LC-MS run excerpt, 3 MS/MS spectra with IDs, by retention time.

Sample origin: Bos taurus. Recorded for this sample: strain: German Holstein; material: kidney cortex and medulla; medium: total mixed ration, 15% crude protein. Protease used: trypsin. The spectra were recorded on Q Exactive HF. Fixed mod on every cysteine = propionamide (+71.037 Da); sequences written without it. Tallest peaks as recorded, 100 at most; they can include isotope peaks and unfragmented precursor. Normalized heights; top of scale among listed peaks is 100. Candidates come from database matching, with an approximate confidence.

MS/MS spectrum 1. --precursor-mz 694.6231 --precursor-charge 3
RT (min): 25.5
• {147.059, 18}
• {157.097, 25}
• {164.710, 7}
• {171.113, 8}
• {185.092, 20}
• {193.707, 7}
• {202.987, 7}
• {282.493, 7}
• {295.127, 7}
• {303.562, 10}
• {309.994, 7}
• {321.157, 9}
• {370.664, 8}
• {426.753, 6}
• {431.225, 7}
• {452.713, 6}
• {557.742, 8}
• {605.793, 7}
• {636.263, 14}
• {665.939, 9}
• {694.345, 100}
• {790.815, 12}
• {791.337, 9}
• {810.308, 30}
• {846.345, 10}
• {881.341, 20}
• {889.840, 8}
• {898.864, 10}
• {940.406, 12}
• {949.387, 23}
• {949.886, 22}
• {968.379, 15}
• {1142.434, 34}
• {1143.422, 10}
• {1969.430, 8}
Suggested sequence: SPTSETHSICSACDEACK
How sure: confident
PTMs: only the fixed ones | Order not fixed by the main ion series: S1-P2, S4-H7, S8-I9, D14-A16, C17-K18
Labelled peaks: 157.097 = a2, 185.092 = b2, 321.157 = y2, 370.664 = b7++, 557.742 = b10++, 636.263 = y5, 810.308 = y6, 846.345 = y14-H2O++, 881.341 = y7, 898.864 = y15++, 949.387 = y16++, 949.886 = y16++ isotope, 968.379 = y8, 1142.434 = y9

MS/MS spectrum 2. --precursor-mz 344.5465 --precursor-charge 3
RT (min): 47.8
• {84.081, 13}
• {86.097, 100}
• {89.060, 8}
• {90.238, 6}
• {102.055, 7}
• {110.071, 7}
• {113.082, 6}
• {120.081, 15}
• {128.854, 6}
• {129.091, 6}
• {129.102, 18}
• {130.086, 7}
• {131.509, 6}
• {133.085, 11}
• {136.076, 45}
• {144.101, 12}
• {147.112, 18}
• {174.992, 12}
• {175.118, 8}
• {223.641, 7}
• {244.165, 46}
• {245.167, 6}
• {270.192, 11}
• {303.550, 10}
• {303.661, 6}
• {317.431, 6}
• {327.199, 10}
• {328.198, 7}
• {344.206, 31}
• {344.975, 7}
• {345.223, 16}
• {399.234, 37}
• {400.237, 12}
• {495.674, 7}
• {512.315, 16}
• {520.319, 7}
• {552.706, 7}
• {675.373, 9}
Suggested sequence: RLELYLPK
How sure: confident
PTMs: none | Order not fixed by the main ion series: R1-L2
Labelled peaks: 84.081 = Imm-K-NH3, 86.097 = Imm-L/I, 102.055 = Imm-E, 129.102 = y1-H2O, 130.086 = y1-NH3, 136.076 = Imm-Y, 147.112 = y1, 244.165 = y2, 245.167 = y2 isotope, 270.192 = b2, 399.234 = b3, 400.237 = b3 isotope, 512.315 = b4, 520.319 = y4, 675.373 = b5

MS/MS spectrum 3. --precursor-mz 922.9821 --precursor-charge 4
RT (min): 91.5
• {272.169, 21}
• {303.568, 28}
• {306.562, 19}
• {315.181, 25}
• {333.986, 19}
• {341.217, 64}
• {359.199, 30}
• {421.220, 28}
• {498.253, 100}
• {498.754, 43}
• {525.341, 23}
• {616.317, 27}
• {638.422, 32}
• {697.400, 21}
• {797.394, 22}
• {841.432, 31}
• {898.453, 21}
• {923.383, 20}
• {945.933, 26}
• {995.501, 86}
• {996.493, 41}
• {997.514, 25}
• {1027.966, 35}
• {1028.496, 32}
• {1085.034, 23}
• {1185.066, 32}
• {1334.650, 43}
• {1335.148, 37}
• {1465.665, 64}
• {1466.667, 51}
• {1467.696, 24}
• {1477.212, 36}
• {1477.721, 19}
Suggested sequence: NLLLALVGEVGELAELFQWKPDEEPGPQAWSPR
How sure: probable
PTMs: none | Order not fixed by the main ion series: N1-L3, L4-A5, V7-L16, F17-W19, P21-E24, P27-Q28, A29-W30, P32-R33
Labelled peaks: 272.169 = y2, 315.181 = int WK, 341.217 = b3, 359.199 = y3, 421.220 = y7++, 498.253 = y9++, 498.754 = y9++ isotope, 525.341 = b5, 616.317 = y5, 638.422 = b6, 797.394 = y14++, 841.432 = y7, 898.453 = y8, 945.933 = y16-NH3++, 995.501 = y9, 1027.966 = y17++, 1465.665 = y13, 1466.667 = y13 isotope, 1467.696 = y26-H2O++